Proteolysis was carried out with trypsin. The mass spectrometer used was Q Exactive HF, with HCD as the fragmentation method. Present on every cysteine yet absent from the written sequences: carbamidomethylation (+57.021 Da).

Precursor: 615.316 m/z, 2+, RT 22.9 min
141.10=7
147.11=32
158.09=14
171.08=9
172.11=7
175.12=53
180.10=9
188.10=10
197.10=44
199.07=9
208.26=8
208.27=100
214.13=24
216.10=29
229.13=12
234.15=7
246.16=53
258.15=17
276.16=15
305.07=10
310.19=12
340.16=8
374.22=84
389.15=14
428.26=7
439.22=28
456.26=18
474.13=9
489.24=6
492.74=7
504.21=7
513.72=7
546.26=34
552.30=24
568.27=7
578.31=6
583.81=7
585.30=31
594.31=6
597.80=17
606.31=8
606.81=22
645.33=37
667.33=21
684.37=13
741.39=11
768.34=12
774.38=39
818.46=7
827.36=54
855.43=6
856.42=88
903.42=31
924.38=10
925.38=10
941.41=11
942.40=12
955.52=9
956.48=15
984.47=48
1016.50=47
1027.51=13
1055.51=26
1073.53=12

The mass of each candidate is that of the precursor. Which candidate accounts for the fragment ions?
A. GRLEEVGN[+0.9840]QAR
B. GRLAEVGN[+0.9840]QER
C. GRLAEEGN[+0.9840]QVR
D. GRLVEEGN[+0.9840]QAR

GRLEEVGN[+0.9840]QAR, labeled A. For the b and y ions, the match counts are 18 for A, 5 for B, 5 for C and 14 for D.

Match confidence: 0.95
Labelled peaks:
  158.09 y1-17
  175.12 y1
  197.10 b2-17
  214.13 b2
  229.13 y2-17
  246.16 y2
  310.19 b3-17
  374.22 y3
  428.26 a4
  456.26 b4
  489.24 y4
  492.74 b9(2+)
  546.26 y5
  568.27 b5-17
  585.30 b5
  606.31 prec-18(2+)
  606.81 prec-17(2+)
  645.33 y6
  684.37 b6
  741.39 b7
  774.38 y7
  856.42 b8
  903.42 y8
  956.48 a9
  984.47 b9
  1016.50 y9
  1055.51 b10